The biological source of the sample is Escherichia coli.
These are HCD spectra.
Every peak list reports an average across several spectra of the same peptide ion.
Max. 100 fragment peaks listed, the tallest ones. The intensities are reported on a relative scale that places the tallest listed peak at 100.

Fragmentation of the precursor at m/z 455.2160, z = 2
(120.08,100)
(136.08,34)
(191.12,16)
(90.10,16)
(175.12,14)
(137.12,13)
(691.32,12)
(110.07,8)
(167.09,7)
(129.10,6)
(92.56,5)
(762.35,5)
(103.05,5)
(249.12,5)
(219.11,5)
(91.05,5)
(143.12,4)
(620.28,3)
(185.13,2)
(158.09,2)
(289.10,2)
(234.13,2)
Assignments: y1 175.12 | y6 691.32 | y7 762.35 | b2 219.11 | b6 620.28 | y1-NH3 158.09 | a2 191.12 | ACN internal 289.10 | immonium F 120.08
Rank 1: FAACNLDR
Match probability: 99%
Mods: none
Chemical formula: C38H60N12O12S
Theoretical neutral mass: 908.4174 Da
Intensity explained: 59%
Protein match: Glutamate synthase [NADPH] large chain (gltB, P09831)